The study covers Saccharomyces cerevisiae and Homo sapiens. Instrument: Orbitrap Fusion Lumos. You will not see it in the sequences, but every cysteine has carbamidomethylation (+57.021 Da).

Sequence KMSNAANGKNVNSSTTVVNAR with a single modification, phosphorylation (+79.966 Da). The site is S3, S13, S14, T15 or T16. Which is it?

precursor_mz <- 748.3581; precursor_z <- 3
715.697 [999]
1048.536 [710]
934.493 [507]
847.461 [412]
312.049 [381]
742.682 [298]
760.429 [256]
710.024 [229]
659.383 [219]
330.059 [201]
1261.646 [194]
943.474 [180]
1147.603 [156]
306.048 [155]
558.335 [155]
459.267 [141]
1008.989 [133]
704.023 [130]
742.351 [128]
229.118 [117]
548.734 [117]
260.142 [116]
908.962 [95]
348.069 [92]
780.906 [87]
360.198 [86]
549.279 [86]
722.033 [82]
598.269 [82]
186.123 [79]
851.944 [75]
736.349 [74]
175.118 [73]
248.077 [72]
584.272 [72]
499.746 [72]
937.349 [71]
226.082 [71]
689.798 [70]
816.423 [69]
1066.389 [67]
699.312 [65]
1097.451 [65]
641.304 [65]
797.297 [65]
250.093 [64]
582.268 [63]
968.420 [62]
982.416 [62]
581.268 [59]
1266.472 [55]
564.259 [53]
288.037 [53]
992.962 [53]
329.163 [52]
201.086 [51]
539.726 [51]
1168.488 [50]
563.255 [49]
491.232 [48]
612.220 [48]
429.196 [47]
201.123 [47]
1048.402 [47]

KMS(ph)NAANGKNVNSSTTVVNAR, with S3 as the site. With the modification on S3 there is a fit to y9 at 934.493, y10 at 1048.536 and y12 at 1261.646; with it on S13 there is not. S3 accounts for y8 at 847.461, y9 at 934.493 and y10 at 1048.536, which S14 cannot do. For y8 at 847.461, y9 at 934.493 and y10 at 1048.536, S3 gives a match and placement on T15 gives none.

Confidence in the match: 99%
Peaks accounted for:
ion	m/z
y1	175.118
y3	360.198
y4	459.267
y5	558.335
y6	659.383
y7	760.429
y8	847.461
y9	934.493
y10	1048.536
y11	1147.603
y12	1261.646
y15++	780.906
y16++	816.423
y17++	851.944
y18++	908.962
b2	260.142
b5	612.220
b7	797.297
b9	982.416
b10++	548.734
b11++	598.269
y19-H3PO4++	943.474
y20-H3PO4++	1008.989
b3-H3PO4	329.163
b10-H3PO4++	499.746
b10-H2O++	539.726
b11-H3PO4++	549.279
b13-H2O++	689.798
prec-H3PO4+++	715.697
prec-NH3+++	742.682
internal GK	186.123
internal TV	201.123